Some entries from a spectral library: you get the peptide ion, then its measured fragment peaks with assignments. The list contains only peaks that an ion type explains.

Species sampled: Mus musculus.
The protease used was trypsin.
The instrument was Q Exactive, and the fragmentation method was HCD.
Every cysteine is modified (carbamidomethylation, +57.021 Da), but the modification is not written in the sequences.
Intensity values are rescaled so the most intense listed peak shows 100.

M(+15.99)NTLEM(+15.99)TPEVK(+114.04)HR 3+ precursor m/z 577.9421
175.12|29.0 y1
187.14|6.1 int(TL-CO)
198.09|13.5 b2-CH4SO
215.14|5.4 int(TL)
227.10|6.0 int(PE)
245.06|16.0 b2-NH3
259.08|4.6 int(EM(+15.99)-H2O)
262.08|32.4 b2
277.08|6.9 int(EM(+15.99))
312.18|27.7 y2
326.17|4.3 int(PEV)
363.13|14.3 b3
440.24|59.9 y6^2
481.76|5.2 y7-H2O^2
490.77|13.2 y7^2
554.31|27.2 y3
555.28|5.6 y8-H2O^2
564.28|17.3 y8^2
619.80|18.7 y9-H2O^2
628.81|12.7 y9^2
653.38|26.7 y4
685.35|11.0 y10^2
726.87|6.9 y11-H2O^2
735.87|6.2 y11^2
782.43|19.2 y5
879.48|100.0 y6
980.52|13.2 y7
P(correct): 99%

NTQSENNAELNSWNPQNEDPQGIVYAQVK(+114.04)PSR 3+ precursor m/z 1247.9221
326.14|4.3 b3-H2O
340.16|9.7 int(NPQ)
344.16|9.3 b3
359.20|100.0 y3
396.22|9.2 int(PQGI)
431.19|9.5 b4
469.20|8.6 int(PQNE)
495.29|8.9 int(PQGIV)
584.23|52.3 int(PQNED)
601.34|52.1 y4
700.41|23.5 y5
771.29|7.4 b7-NH3
778.93|48.0 y13^2
788.32|9.8 b7
828.47|38.1 y6
842.32|9.8 b8-NH3
859.35|11.3 b8
899.51|41.5 y7
970.39|8.5 b9-H2O
971.37|19.4 b9-NH3
988.40|8.3 b9
1062.03|9.0 y18-NH3^2
1062.56|80.7 y8
1070.55|62.1 y18^2
1083.46|4.8 b10-H2O
1084.45|10.2 b10-NH3
1101.48|4.8 b10
1127.56|11.4 y19^2
1128.07|20.0 y19^2+i
1161.64|76.0 y9
1264.12|9.1 y21^2
1274.71|8.9 y10
1321.14|5.1 y22^2
1331.73|26.5 y11
1459.80|4.9 y12
1471.62|10.4 b13-NH3
1556.86|79.2 y13
1585.65|15.0 b14-NH3
1602.68|14.0 b14
1671.89|15.6 y14
1914.95|7.8 y16
2140.08|17.4 y18
P(correct): 99%

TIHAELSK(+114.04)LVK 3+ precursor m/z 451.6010
102.05|5.4 immonium E
110.07|71.3 immonium H
129.10|71.2 y1-H2O
130.09|56.4 y1-NH3
147.11|98.4 y1
181.11|4.7 int(HA-CO)
187.14|100.0 a2
201.09|4.4 int(AE)
201.12|5.1 int(LS)
209.10|26.4 int(HA)
215.14|20.9 b2
246.18|55.3 y2
251.15|12.2 int(IH)
276.64|13.6 b5^2
334.18|4.4 b3-H2O
338.14|12.5 int(HAE)
344.72|4.5 y5^2
352.20|31.9 b3
359.26|19.8 y3
423.23|20.7 b4
443.26|5.5 int(LSK(+114.04))
534.27|6.3 b5-H2O
552.28|40.0 b5
569.83|29.9 y9^2
601.40|22.6 y4
665.36|15.1 b6
688.43|40.0 y5
734.39|9.7 b7-H2O
930.55|6.4 y7
P(correct): 99%

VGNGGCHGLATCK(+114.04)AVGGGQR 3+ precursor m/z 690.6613
157.10|3.9 b2
175.12|5.7 y1
314.18|5.8 int(K(+114.04)A)
417.22|15.7 y4
474.24|100.0 y5
523.76|11.3 y9^2
573.31|75.9 y6
644.35|82.0 y7
657.64|5.6 y19^3
684.66|4.2 p-H2O^3
684.99|15.7 p-NH3^3
749.33|5.3 b14^2
749.83|6.5 b14^2+i
763.38|6.2 y14^2
852.38|7.1 b9
886.48|15.6 y8
900.41|4.7 y17^2
923.41|21.6 b10
985.95|21.9 y19^2
1006.46|5.3 b11-H2O
1007.43|4.1 b11-NH3
1024.47|11.3 b11
1046.52|6.9 y9
P(correct): 99%